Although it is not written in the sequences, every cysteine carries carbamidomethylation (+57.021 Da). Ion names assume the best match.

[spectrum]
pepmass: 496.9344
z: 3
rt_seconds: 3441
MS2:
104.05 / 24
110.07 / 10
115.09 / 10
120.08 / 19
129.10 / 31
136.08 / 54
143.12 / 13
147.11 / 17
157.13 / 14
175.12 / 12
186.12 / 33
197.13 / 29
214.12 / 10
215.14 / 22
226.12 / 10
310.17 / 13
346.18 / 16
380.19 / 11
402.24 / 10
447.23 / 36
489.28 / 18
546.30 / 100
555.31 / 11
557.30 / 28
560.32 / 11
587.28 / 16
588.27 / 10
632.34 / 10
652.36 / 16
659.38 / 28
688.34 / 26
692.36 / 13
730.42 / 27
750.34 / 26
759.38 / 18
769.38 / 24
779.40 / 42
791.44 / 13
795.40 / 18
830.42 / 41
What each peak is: 104.05 [imm. M]; 380.19 [b8++]; 402.24 [y4+]; 489.28 [y5+]; 546.30 [y6+]; 557.30 [b6+]; 659.38 [y7+]; 688.34 [b7+]; 730.42 [y8+]; 759.38 [b8+]; 830.42 [b9+]
Sequence: KASAAQMAAIGSGLGR (confidence 99%)
Modified residues: none; Mass error: -4.3 ppm; Matched intensity: 37%; Bonds covered: 7 of 15; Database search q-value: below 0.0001; Order taken from the database: K1-Q6, G13-R16

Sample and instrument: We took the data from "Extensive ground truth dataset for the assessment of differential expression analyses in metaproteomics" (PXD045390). Proteolysis: trypsin. Fragmentation was carried out by HCD, with Orbitrap Exploris 480 as the instrument.